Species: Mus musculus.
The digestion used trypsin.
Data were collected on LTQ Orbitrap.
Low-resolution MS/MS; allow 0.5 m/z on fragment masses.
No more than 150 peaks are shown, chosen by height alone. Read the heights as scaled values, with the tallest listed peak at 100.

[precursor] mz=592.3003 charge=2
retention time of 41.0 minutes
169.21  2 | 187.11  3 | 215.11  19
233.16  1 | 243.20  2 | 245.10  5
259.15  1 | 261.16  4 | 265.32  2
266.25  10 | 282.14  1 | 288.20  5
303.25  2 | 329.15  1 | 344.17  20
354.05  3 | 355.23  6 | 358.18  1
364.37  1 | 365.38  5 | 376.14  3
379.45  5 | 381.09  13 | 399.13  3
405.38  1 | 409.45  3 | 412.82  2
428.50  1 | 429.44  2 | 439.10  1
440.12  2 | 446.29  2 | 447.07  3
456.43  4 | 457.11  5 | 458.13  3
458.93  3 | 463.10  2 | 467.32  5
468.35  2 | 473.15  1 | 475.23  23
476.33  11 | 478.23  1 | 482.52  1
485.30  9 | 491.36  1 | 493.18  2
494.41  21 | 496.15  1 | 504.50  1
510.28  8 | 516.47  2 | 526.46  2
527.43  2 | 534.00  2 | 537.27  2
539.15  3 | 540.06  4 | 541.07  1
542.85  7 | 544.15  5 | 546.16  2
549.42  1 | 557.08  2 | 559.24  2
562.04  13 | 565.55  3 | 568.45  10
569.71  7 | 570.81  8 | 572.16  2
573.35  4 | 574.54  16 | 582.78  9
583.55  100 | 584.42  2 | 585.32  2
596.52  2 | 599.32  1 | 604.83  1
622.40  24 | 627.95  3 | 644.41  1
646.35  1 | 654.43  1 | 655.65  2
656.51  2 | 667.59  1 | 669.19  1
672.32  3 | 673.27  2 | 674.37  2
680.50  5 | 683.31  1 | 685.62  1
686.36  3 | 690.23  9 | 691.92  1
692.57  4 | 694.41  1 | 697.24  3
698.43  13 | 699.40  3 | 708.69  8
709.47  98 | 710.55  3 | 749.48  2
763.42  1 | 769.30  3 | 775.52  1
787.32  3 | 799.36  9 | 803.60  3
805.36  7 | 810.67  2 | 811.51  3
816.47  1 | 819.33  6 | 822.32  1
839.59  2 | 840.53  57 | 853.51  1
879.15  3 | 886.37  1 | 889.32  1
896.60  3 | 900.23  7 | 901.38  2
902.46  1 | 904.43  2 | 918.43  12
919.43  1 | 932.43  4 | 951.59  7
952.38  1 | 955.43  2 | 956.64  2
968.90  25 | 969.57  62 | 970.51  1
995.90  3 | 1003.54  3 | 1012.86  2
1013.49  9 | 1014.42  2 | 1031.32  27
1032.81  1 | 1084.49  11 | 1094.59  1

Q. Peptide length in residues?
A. Number of residues: 10.

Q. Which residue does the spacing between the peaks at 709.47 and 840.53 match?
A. Between the peaks lies a gap of 131.06, matching methionine (M), for which the residue mass is 131.04.

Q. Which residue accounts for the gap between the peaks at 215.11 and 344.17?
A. The distance between the peaks is 129.06, which fits the residue mass of glutamate (E), 129.04.

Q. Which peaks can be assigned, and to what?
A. [(266.25, "y2 +IK(+6)"), (379.45, "y3 +I"), (494.41, "y4 +D"), (622.40, "y5 +Q"), (709.47, "y6 +S"), (840.53, "y7 +M"), (969.57, "y8 +E"), (485.30, "y8^2+"), (1084.49, "y9 +D"), (215.11, "b2 +VD"), (344.17, "b3 +E"), (475.23, "b4 +M"), (690.23, "b6 +SQ"), (805.36, "b7 +D"), (918.43, "b8 +I"), (951.59, "y8-H2O"), (457.11, "b4-H2O"), (544.15, "b5-H2O"), (672.32, "b6-H2O"), (787.32, "b7-H2O"), (1013.49, "b9-H2O"), (187.11, "a2"), (1003.54, "a9"), (583.55, "prec-H2O^2+"), (710.55, "y6 isotope"), (919.43, "b8 isotope"), (970.51, "y8 isotope")]

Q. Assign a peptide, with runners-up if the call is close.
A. VDEMSQDIIK(+6)
Assignment confidence: 0.99

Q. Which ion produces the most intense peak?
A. The annotation at m/z 583.55 is prec-H2O^2+, which stands for the whole peptide after loss of water.

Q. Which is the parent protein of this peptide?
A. Eukaryotic translation initiation factor 3 subunit H (Eif3h, Q91WK2), residues 250 to 259.